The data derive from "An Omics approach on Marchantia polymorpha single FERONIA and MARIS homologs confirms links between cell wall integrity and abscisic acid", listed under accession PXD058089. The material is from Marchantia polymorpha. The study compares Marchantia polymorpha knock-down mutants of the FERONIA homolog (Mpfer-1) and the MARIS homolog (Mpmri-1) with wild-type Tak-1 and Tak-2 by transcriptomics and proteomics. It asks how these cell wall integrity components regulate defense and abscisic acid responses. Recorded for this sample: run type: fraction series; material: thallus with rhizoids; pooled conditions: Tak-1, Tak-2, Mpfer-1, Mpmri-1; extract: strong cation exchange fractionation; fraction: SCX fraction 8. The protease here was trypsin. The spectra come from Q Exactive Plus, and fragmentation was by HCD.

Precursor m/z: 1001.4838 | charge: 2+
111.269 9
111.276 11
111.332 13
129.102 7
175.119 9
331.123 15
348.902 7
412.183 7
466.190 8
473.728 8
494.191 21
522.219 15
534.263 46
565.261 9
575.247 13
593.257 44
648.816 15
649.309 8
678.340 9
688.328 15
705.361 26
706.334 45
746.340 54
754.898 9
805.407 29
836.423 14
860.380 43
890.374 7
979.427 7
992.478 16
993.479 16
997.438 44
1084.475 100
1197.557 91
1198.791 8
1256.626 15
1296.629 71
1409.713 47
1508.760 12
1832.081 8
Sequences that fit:
1. ASGDYVIVISHNPDNGTSR	0.99
Molecular formula: C84H132N26O31 | Mass error: -1.1 ppm | Cleavages seen: 11 of 18 | Protein: Uncharacterized protein (AXG93_3756s1000, A0A176VFB3) | Residues whose order the peaks leave open: A1-D4, P13-D14, N15-S18
Peaks accounted for:
175.119 y1
331.123 b4
466.190 a5
494.191 b5
534.263 y5
565.261 a6
575.247 b6-18
593.257 b6
648.816 y12^2
678.340 a7
688.328 b7-18
705.361 y13^2
706.334 b7
746.340 y7
754.898 y14^2
805.407 b8
836.423 y15^2
860.380 y8
979.427 y9-18
992.478 prec-18^2
997.438 y9
1084.475 y10
1197.557 y11
1256.626 b12
1296.629 y12
1409.713 y13
1508.760 y14